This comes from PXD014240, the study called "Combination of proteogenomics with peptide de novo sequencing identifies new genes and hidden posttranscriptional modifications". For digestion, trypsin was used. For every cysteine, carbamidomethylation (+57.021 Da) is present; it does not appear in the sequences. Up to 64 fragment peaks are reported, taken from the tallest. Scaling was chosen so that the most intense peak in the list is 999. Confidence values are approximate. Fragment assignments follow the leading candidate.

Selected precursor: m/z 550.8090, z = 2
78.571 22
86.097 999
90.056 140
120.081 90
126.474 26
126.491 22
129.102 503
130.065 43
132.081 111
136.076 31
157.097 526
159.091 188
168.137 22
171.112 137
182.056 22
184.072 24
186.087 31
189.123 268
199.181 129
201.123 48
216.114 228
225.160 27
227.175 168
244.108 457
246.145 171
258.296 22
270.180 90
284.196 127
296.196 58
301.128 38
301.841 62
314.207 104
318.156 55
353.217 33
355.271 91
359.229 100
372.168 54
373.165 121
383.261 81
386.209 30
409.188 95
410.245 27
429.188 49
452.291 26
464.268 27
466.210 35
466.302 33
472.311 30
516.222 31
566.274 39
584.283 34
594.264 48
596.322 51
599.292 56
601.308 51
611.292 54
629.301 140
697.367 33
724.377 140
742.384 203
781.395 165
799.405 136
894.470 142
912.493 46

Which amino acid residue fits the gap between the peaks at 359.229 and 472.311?
The gap comes to 113.082. The residue that fits is leucine or isoleucine (L/I), residue mass 113.084.

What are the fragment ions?
90.06  y1 +A
189.12  y2 +V
246.15  y3 +G
359.23  y4 +I
472.31  y5 +I
244.11  b2 +GW
301.13  b3 +G
429.19  b4 +Q
516.22  b5 +S
629.30  b6 +I
742.38  b7 +I
912.49  b9 +IG
171.11  y2-H2O
611.29  b6-H2O
724.38  b7-H2O
894.47  b9-H2O
216.11  a2
601.31  a6
129.10  int(GV-CO)
157.10  int(GV)
186.09  int(GQ)
199.18  int(II-CO)
201.12  int(SI)
227.18  int(II)
270.18  int(IGV)
284.20  int(IIG)
296.20  int(SII-H2O)
314.21  int(SII)
372.17  int(WGQ)
86.10  imm(L/I)
159.09  imm(W)

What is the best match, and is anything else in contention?
GWGQSIIIGVA
Posterior probability: 0.99

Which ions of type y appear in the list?
y1, y2, y3, y4 and y5.

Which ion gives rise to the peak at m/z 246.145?
The identity of the m/z 246.145 peak is y3: the last 3 residues (GVA), charge 1+.

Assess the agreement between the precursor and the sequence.
m/z calculated: 550.8086. Resulting error: +0.8 ppm.

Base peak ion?
Ion: imm(L/I). m/z: 86.097. Corresponds to the immonium ion of leucine or isoleucine.